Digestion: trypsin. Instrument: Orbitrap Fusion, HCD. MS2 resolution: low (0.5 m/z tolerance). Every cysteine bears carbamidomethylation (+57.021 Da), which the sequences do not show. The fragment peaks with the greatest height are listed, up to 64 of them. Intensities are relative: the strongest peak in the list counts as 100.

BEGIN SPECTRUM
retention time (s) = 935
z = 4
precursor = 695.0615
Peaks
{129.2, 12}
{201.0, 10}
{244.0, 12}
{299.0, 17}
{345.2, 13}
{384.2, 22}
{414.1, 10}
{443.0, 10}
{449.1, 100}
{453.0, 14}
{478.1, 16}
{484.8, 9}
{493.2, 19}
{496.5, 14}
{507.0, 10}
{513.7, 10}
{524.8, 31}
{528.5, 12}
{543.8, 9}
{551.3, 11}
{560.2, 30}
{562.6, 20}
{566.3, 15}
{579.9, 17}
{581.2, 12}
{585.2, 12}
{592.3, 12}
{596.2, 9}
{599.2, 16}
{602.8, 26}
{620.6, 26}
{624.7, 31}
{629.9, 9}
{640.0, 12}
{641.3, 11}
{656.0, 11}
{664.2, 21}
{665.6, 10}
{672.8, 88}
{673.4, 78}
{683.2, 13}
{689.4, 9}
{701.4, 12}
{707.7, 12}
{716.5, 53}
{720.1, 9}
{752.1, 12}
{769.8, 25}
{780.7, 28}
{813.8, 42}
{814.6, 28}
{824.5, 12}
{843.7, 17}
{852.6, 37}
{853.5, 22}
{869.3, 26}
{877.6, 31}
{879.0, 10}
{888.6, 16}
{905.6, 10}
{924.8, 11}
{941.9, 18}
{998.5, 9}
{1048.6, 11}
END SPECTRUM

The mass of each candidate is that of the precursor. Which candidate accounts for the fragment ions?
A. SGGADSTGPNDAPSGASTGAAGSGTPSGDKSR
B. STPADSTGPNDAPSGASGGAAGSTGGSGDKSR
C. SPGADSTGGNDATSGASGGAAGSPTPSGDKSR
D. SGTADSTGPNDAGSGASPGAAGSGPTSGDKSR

D, SGTADSTGPNDAGSGASPGAAGSGPTSGDKSR. Counting the matched b and y ions gives 10 for A, 4 for B, 10 for C and 20 for D.

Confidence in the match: 99%
Assignments: y10 2+ = 496.5; y11 = 1048.6; y11 2+ = 524.8; y12 2+ = 560.2; y15 2+ = 672.8; y16 2+ = 716.5; y16 3+ = 478.1; y17 2+ = 752.1; y18 2+ = 780.7; y20 2+ = 852.6; b5-H2O = 414.1; y14 2+ or y22-H2O 3+ = 624.7